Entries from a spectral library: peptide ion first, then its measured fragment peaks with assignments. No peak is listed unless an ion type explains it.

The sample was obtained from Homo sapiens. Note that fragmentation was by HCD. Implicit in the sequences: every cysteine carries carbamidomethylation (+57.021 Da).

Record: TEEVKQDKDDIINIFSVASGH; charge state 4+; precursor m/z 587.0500
110.0727 18 imm(H)
120.0822 100 imm(F)
156.0784 53 y1
200.1413 11 internal IN-28
203.1047 24 a2
207.1148 10 internal FS-28
213.1008 35 y2
228.1368 12 internal IN
231.0999 31 b2
235.1096 10 internal FS
244.0951 9 internal QD
300.1331 41 y3
360.1434 24 b3
371.1709 72 y4
459.2130 11 b4
470.2406 34 y5
539.2623 9 y6-18
557.2737 98 y6
594.7786 16 b10^2
651.3199 25 b11^2
686.3309 11 y7-18
694.3560 13 y13^2
704.3441 39 y7
707.8621 17 b12^2
756.3750 13 b13-17^2
764.8854 57 b13^2
821.4297 18 b14^2
Confidence: very strong

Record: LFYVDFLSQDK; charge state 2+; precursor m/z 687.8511
101.0712 3 imm(Q)
120.0807 100 imm(F)
129.1024 4 y1-18
136.0753 53 imm(Y)
147.1126 8 y1
216.0976 3 internal SQ
233.1643 73 a2
235.1075 8 internal DF-28
244.1295 2 y2-18
261.1591 47 b2
262.1392 12 y2
263.1014 14 internal DF
283.1434 11 internal FY-28
311.1387 7 internal FY
331.1239 12 internal SQD
362.1712 4 internal VDF
372.1866 8 y3-18
373.1705 12 y3-17
376.1863 9 internal DFL
378.1652 15 internal YVD
390.1982 8 y3
424.2221 7 b3
459.2182 2 y4-18
463.2173 3 internal DFLS
475.2551 2 internal VDFL
477.2296 37 y4
525.2333 2 internal FYVD
590.3132 11 y5
737.3818 16 y6
852.4077 24 y7
951.4754 21 y8
1114.5405 17 y9
Confidence: very strong

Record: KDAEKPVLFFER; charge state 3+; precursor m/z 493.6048
102.0555 9 imm(E)
120.0809 29 imm(F)
159.0770 7 internal DA-28
169.1333 28 internal PV-28
175.1189 39 y1
187.0717 12 internal DA
197.1290 24 internal PV
226.1190 8 y3^2
227.1027 8 b2-17
233.1646 7 internal LF-28
240.1344 23 internal EK-18
244.1296 8 b2
258.1448 7 internal EK
261.1596 6 internal LF
304.1613 9 y2
310.2119 8 internal PVL
316.1117 7 internal DAE
326.6693 9 b6-17^2
335.1821 9 b6^2
384.7150 7 b7^2
426.1970 7 b4-18
427.1839 8 b4-17
434.2036 4 y3-17
444.2076 10 b4
451.2288 40 y3
454.2530 12 y7^2
487.9315 14 prec-17^3
518.2974 6 y8^2
555.2787 7 b5-17
572.2997 22 b5
598.2973 94 y4
618.3414 8 y10^2
675.8529 22 y11^2
711.3811 100 y5
810.4505 24 y6
907.5031 90 y7
Confidence: very strong

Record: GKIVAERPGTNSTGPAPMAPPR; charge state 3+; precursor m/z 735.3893
155.0813 5 internal PG
169.0970 5 b2-17
171.1127 25 internal VA
185.1647 58 internal IV-28
213.1596 36 internal IV
226.1187 10 internal GPA
284.1962 4 internal IVA
334.6806 54 y6^2
369.2236 17 y3
418.7260 13 y8^2
440.2625 12 y4
447.2370 7 y9^2
571.2992 6 y5
668.3542 85 y6
676.3521 5 b14-17^2
725.8559 5 y15^2
739.3935 9 y7
836.4444 33 y8
868.4309 8 y17^2
893.4644 26 y9
903.9492 100 y18^2
953.4755 16 y19^2
994.5190 5 y10
1351.6956 12 b14-17
Confidence: very strong

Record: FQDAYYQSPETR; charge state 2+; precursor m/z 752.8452
120.0818 100 imm(F)
136.0762 11 imm(Y)
175.1197 14 y1
259.1088 38 b2-17
276.1360 37 b2
276.1672 32 y2
391.1636 38 b3
502.2644 19 y4
589.2968 39 y5
717.3539 20 y6
880.4213 65 y7
1043.4896 41 y8
1229.5576 34 y10
1230.5549 37 y10 isotope
Confidence: very strong